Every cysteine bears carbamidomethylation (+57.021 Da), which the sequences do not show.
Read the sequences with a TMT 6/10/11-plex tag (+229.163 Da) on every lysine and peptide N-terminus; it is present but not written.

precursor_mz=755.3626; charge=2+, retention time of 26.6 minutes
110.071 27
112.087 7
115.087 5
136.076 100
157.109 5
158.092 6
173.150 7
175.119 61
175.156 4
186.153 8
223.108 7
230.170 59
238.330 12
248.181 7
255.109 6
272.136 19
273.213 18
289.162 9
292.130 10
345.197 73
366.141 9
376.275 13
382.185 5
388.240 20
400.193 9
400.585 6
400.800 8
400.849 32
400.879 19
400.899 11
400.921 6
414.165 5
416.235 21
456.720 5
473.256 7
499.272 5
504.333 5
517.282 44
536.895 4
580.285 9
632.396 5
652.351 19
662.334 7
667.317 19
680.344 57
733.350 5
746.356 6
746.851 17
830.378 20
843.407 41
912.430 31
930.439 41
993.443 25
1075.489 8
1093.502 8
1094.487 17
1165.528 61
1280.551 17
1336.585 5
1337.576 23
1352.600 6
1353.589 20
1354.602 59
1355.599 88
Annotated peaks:
* 175.12 = y_1
* 289.16 = y_2
* 580.29 = y_4
* 667.32 = y_5
* 830.38 = y_6
* 993.44 = y_7
* 1094.49 = y_8
* 1165.53 = y_9
* 345.20 = b_1
* 416.24 = b_2
* 517.28 = b_3
* 680.34 = b_4
* 843.41 = b_5
* 930.44 = b_6
* 1093.50 = b_7
* 157.11 = y_1-H2O
* 158.09 = y_1-NH3
* 272.14 = y_2-NH3
* 400.19 = y_3-NH3
* 499.27 = b_3-H2O
* 662.33 = b_4-H2O
* 912.43 = b_6-H2O
* 1075.49 = b_7-H2O
* 388.24 = a_2
* 652.35 = a_4
* 746.36 = prec-H2O^2
* 746.85 = prec-NH3^2
* 292.13 = YQ internal
* 414.17 = YYS internal
* 112.09 = imm R-NH3
* 136.08 = imm Y
* 230.17 = whole tag
Assignment: DATYYSYQNR (99%)
Mods: only the fixed ones | Monoisotopic mass: 1508.7099 Da | Intensity explained: 65% | Cleavages seen: 9 of 9 | Protein match: histone acetyltransferase (Ep300, A0A8I6G641) | Protein positions: 1164-1173 | Order not fixed by the main ion series: none

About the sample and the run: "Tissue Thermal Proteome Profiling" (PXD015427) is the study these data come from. Species of origin: Rattus norvegicus. Protease for the digest: trypsin. Fragmentation by HCD; spectra measured on Q Exactive.